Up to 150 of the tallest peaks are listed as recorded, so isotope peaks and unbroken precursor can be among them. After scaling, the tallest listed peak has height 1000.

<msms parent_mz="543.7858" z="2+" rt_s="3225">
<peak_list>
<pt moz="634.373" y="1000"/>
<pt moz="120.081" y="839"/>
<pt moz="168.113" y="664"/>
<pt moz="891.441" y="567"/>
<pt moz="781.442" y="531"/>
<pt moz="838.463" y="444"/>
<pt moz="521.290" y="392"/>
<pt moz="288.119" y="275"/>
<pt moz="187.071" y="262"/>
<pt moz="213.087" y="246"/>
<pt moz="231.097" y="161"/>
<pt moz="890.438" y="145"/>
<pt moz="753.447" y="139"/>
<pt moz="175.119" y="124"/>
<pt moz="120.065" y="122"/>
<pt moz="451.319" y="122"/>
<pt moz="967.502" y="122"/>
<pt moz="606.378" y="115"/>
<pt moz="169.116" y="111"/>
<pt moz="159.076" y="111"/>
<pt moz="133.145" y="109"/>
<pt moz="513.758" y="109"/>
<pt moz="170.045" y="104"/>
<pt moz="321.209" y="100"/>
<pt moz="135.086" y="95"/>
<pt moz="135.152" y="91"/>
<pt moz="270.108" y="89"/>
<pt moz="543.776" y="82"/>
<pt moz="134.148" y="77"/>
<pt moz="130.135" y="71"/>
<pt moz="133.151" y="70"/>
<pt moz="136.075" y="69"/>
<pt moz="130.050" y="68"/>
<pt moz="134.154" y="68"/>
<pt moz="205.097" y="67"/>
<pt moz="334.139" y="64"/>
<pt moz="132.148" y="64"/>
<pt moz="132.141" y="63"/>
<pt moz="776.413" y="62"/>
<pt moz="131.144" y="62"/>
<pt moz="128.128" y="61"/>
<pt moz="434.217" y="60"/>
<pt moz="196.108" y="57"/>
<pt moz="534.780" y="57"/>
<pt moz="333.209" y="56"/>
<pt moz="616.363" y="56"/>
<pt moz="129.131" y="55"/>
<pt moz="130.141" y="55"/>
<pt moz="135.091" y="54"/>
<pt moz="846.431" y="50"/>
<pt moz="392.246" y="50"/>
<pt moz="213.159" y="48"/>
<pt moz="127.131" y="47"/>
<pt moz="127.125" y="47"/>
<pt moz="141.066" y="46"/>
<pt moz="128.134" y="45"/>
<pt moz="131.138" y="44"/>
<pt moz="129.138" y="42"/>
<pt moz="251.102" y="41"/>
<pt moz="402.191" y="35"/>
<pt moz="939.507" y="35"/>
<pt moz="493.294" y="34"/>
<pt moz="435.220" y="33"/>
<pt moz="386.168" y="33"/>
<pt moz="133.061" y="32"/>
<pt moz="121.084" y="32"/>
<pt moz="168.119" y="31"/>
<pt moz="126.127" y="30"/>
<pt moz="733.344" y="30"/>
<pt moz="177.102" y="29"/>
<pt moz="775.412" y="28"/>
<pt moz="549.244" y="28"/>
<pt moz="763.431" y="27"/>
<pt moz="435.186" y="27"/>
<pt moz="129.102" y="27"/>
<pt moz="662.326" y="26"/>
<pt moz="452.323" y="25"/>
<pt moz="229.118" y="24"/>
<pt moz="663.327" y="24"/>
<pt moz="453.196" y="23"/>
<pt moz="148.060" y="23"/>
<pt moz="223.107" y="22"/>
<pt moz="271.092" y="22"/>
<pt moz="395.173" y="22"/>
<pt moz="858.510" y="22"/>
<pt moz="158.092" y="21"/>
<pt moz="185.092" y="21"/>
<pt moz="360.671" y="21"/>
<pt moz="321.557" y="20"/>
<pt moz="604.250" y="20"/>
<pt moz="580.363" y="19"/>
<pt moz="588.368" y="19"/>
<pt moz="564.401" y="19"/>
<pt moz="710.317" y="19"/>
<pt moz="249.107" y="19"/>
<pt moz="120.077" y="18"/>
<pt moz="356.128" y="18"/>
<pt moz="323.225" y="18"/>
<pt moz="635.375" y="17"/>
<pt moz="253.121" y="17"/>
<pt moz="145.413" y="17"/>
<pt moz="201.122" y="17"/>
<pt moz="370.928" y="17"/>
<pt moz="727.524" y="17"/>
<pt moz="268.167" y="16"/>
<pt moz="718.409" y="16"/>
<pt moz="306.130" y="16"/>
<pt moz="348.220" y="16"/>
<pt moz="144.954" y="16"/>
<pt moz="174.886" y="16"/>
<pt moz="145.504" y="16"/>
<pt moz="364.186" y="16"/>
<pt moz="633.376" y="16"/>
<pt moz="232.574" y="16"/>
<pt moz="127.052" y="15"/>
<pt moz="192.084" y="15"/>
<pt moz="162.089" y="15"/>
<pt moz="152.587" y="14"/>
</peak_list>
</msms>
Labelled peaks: {"120.065": "y1 +T", "249.107": "y2 +E", "306.130": "y3 +G", "453.196": "y4 +F", "392.246": "b1 +(tmtpro)-S", "521.290": "b2 +E", "634.373": "b3 +L", "781.442": "b4 +F", "838.463": "b5 +G", "967.502": "b6 +E", "231.097": "y2-H2O", "288.119": "y3-H2O", "435.186": "y4-H2O", "616.363": "b3-H2O", "763.431": "b4-H2O", "493.294": "a2", "606.378": "a3", "753.447": "a4", "939.507": "a6", "534.780": "p-H2O²⁺", "159.076": "int(GE-CO)", "177.102": "int(FG-CO)", "187.071": "int(GE)", "205.097": "int(FG)", "334.139": "int(FGE)", "120.081": "Imm-F", "126.127": "tag reporter", "127.125": "tag reporter", "127.131": "tag reporter", "128.128": "tag reporter", "128.134": "tag reporter", "129.131": "tag reporter", "129.138": "tag reporter", "130.135": "tag reporter", "130.141": "tag reporter", "131.138": "tag reporter", "131.144": "tag reporter", "132.141": "tag reporter", "132.148": "tag reporter", "133.145": "tag reporter", "133.151": "tag reporter", "134.148": "tag reporter", "134.154": "tag reporter", "135.152": "tag reporter", "121.084": "Imm-F M+1", "635.375": "b3 M+1"}
Peptide: (tmtpro)-SELFGET
P(correct): 99%
Mods: a TMTpro tag on the N-terminus
Formula: C42[13C]7H76N8[15N]2O17
Theoretical neutral mass: 1085.5565 Da
Share of listed intensity explained: 60%
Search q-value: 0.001
Organism: Mus musculus
Measured neutral mass: 1085.557 Da
Peptide ends: one end was not made by the enzyme
Order taken from the database: none

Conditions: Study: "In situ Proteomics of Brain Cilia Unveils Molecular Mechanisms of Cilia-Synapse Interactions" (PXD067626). This one is from Mus musculus. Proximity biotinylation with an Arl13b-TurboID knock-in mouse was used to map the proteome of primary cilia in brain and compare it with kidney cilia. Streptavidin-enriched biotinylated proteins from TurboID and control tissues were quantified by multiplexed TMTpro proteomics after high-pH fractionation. The sample: extract: streptavidin-enriched biotinylated proteins; fraction: fraction 2. Peptides were produced with trypsin as the protease. These are HCD spectra.